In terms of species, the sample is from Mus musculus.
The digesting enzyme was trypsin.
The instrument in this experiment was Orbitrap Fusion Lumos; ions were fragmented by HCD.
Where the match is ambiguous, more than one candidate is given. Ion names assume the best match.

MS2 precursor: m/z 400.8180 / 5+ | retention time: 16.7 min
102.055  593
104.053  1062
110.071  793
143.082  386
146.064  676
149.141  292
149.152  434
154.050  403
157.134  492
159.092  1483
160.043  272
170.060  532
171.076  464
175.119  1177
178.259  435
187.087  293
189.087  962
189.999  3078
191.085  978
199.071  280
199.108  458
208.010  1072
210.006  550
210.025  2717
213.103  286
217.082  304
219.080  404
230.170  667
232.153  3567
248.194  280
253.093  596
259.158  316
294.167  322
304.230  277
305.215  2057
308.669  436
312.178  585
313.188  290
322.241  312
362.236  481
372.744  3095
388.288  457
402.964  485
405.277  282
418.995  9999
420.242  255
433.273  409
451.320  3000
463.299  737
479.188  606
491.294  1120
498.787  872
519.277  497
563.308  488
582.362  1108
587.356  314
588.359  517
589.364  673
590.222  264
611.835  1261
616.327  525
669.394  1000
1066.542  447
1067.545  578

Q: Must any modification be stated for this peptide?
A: Yes. Modification(s): a TMTpro tag on the N-terminus and a TMTpro tag on K11.

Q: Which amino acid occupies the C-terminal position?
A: Lysine [K].

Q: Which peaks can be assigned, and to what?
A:
mz,ion
451.320,y1+
372.744,y3++
498.787,y5++
563.308,y6++
611.835,y7++
491.294,b1+
463.299,a1+
479.188,int(PEHD)
102.055,imm E
110.071,imm H
159.092,imm W
305.215,tag ion

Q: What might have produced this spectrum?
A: [TMTpro]-WASEPEHDHRK[TMTpro] (99%)

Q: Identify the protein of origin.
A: Cytochrome c1, heme protein, mitochondrial (Cyc1, Q9D0M3), residues 276 to 286.

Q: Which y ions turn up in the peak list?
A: y1, y3, y5, y6 and y7.